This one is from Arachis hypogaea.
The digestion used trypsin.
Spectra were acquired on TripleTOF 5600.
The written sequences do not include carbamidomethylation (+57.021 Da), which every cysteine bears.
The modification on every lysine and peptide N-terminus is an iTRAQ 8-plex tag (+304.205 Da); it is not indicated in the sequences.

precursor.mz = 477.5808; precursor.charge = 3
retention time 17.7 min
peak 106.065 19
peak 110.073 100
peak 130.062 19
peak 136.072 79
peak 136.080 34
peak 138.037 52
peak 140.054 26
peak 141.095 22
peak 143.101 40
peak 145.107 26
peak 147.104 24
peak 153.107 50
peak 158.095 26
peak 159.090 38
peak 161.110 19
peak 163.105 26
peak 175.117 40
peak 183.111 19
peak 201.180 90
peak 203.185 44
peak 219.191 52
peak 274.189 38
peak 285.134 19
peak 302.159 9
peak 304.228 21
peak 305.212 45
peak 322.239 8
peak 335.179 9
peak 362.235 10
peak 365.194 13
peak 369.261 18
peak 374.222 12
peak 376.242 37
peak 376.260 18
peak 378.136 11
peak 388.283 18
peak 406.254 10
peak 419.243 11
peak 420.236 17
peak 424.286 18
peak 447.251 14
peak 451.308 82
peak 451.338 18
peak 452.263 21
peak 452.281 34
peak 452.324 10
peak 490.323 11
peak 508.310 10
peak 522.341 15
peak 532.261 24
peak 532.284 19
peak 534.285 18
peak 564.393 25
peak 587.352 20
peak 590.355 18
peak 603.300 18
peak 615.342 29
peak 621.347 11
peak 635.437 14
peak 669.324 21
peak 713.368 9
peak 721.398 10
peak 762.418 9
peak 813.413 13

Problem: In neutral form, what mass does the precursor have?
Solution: 1429.721 Da, which is the difference m/z − 1.00728 multiplied by 3.

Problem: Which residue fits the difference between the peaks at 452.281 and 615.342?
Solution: It works out to 163.061, which fits tyrosine (Y) (residue mass 163.063).

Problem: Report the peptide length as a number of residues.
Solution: Its length is 8 residues.

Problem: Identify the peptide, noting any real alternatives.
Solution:
1. FYFHEEVR	secure

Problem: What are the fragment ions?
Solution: y(1) 175.12 | y(2) 274.19 | y(5) 669.32 | b(1) 452.28 | b(2) 615.34 | b(3) 762.42 | y(1)-17 158.10 | a(1) 424.29 | a(2) 587.35 | Imm-H 110.07 | whole tag 305.21

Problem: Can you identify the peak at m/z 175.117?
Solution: The peak at m/z 175.117 is the ion y(1), which here means the last residue (R), charge 1+.

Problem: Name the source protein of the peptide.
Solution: Mitogen-activated protein kinase (Ahy_B03g061716, A0A444ZRX3), residues 679 to 686 (not unique: other genes encoding it, 6).